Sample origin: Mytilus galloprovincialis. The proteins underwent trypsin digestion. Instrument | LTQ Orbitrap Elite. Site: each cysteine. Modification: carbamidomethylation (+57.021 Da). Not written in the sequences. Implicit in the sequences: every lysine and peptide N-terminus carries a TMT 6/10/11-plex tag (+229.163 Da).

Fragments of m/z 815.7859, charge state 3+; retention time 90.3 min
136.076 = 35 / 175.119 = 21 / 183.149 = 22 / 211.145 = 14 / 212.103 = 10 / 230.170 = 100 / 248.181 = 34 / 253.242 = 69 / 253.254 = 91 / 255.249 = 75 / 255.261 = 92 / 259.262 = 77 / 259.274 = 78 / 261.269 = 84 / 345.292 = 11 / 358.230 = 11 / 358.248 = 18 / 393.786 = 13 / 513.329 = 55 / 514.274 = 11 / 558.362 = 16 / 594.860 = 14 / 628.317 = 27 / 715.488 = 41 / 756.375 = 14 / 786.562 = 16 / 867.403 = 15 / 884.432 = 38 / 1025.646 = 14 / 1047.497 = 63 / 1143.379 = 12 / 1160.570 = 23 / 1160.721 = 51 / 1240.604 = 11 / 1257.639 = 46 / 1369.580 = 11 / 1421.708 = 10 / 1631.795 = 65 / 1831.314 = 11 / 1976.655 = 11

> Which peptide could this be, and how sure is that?
QKVPNYPLYQQGGPQNR - 0.99

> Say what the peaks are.
* 175.119 = y1
* 514.274 = y4
* 628.317 = y6
* 756.375 = y7
* 884.432 = y8
* 1047.497 = y9
* 1257.639 = y11
* 1631.795 = y14
* 358.230 = b1
* 715.488 = b2
* 358.248 = b2 2+
* 1025.646 = b5
* 513.329 = b5 2+
* 594.860 = b6 2+
* 867.403 = y8-NH3
* 1240.604 = y11-NH3
* 786.562 = a3
* 212.103 = internal-GGP
* 136.076 = Imm-Y
* 230.170 = cleaved tag